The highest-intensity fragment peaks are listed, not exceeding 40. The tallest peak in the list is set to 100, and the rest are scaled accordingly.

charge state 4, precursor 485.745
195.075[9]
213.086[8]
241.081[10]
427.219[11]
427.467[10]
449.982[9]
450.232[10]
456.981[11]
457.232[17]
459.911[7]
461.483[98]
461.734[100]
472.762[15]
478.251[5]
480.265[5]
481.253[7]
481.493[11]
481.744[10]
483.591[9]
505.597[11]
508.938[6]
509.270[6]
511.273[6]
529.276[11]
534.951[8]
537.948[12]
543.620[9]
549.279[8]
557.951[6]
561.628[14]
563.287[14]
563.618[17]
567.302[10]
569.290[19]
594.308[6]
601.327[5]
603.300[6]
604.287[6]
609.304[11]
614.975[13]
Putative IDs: {"NKEVPGEAPAPSADPARPH": 0.30}
Precursor neutral mass: 1938.951 Da
Assigned peaks: 457.23 -> y18 4+ | 461.73 -> b9 2+ | 480.27 -> y4 | 481.49 -> precursor-NH3 4+ | 481.74 -> precursor-NH3 4+ isotope | 549.28 -> y11-H2O 2+ | 563.29 -> b17 3+ | 563.62 -> b17 3+ isotope | 609.30 -> y18 3+

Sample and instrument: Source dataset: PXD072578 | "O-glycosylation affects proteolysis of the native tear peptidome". The sample analysed here came from Homo sapiens. Recorded for this sample: material: tear fluid; extract: endogenous peptides (10 kDa filtrate). No enzymatic digestion preceded the measurement of these peptides. MS/MS on Orbitrap Eclipse, fragmentation by HCD.